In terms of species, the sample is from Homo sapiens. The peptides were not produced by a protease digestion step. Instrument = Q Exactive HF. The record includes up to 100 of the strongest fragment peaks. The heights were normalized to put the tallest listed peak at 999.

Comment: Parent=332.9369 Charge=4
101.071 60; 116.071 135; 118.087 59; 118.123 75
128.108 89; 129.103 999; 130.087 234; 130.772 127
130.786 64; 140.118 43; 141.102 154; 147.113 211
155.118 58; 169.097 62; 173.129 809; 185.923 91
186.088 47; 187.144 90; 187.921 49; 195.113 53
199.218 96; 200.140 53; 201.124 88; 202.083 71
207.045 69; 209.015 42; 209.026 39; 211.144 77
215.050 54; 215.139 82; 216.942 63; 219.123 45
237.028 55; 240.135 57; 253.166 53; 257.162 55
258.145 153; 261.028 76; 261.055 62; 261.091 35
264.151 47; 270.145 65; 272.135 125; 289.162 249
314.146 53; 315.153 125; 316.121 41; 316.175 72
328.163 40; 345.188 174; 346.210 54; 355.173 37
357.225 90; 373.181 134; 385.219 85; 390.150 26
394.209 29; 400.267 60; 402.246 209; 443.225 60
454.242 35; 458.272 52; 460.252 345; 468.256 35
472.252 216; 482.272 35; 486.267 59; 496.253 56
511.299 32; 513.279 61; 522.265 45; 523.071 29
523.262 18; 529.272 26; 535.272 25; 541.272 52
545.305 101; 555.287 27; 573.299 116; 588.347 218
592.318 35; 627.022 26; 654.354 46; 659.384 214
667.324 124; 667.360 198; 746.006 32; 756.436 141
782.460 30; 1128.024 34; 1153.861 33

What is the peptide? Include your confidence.
1. SIRDTPAKNAQK (prob. 0.99)

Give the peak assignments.
y1-H2O = 129.10, a2 = 173.13, y4 = 460.25, y1-NH3 = 130.09, y5 = 588.35, b4 = 472.25, y6 = 659.38, y1 = 147.11, y2-NH3 = 258.15, y7 = 756.44, internal-RDT = 373.18, b5 = 573.30, a5 = 545.31, b3 = 357.23, b2 = 201.12, internal-IRD = 385.22, internal-TPA = 270.15, y4-NH3 = 443.23, imm Q = 101.07, internal-IRDT = 486.27, y2-H2O = 257.16, y3 = 346.21, internal-NAQ = 314.15, internal-RDT-H2O = 355.17, internal-PAKNA = 482.27, b4-H2O = 454.24, b5-H2O = 555.29

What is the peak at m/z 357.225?
Ion b3 is the peak at m/z 357.225: the first 3 residues (SIR), charge 1+.

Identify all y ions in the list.
y1, y3, y4, y5, y6 and y7.

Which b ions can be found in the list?
b2, b3, b4 and b5.